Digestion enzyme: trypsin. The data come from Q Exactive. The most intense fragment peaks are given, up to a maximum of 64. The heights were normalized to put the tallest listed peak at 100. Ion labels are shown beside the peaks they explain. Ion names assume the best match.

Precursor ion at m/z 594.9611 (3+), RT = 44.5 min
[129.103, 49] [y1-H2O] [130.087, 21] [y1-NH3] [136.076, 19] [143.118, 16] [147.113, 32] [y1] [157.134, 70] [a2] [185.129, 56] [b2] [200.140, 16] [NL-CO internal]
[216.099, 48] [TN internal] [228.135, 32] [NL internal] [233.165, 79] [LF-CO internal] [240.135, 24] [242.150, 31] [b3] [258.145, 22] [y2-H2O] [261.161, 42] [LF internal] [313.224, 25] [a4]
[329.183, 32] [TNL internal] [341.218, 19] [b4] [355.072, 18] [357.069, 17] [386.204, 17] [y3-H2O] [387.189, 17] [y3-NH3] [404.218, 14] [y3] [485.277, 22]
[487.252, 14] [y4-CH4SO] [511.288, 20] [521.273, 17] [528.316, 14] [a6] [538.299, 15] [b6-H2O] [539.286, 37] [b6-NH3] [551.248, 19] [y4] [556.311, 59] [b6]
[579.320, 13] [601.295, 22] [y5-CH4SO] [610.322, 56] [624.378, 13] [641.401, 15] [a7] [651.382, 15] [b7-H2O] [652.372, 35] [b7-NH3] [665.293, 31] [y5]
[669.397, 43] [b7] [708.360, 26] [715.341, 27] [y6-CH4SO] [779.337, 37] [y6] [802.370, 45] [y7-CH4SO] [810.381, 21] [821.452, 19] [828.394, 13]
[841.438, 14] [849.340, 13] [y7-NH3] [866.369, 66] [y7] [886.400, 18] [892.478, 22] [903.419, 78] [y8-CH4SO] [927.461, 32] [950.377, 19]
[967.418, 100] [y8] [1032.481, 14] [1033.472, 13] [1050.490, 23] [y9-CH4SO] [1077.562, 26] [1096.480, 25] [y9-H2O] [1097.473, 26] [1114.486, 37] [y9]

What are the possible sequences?
* LAGVTNLFTSNNM(+15.99)QEK (confidence 0.99)

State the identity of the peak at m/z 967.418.
Peak at m/z 967.418, assigned y8: the last 8 residues (TSNNMQEK), charge 1+.

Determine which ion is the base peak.
m/z 967.418 = y8; the last 8 residues (TSNNMQEK), charge 1+.

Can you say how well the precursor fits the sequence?
Theoretical m/z = 594.9612, thus error = -0.2 ppm.

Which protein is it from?
Protein-lysine N-methyltransferase EFM5 (EFM5, A0A9N8RAT5, Gibberella zeae), residues 211 to 226.